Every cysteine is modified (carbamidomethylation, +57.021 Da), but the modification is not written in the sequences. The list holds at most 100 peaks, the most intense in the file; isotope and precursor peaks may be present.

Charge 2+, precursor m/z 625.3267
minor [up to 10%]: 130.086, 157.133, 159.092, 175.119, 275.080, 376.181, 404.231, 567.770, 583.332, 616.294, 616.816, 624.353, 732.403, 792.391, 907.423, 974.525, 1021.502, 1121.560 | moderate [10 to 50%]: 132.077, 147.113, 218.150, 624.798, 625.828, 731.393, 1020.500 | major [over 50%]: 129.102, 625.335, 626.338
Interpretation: KTIDTAMLNDK [confident, 99%]
Modified residues: none
Formula: C52H92N14O19S
Monoisotopic mass: 1248.6384 Da
Error: +0.4 ppm
Cleavages seen: 6 of 10
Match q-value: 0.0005
Protein match: Oxidative and nitrosative stress transcriptional dual regulator (oxyR, Q88C74)
Species: Pseudomonas putida
Stretches of unproven order: T5-L8, N9-D10
Marked peaks: y1-H2O+ at 129.102, y1-NH3+ at 130.086, y1+ at 147.113, y3+ at 376.181, prec-NH3++ at 616.816, y7+ at 792.391, y8+ at 907.423, y9+ at 1020.500, y9+ iso1 at 1021.502, y10+ at 1121.560

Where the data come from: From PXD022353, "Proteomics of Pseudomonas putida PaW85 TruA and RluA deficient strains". Sample: Pseudomonas putida KT2440. Sample conditions: strain: PaW85 (KT2440 isogenic); material: whole cells; genotype: wild type; medium: M9 glucose + casamino acids; time: mid-log phase. Enzyme: trypsin. Instrument used: LTQ Orbitrap XL.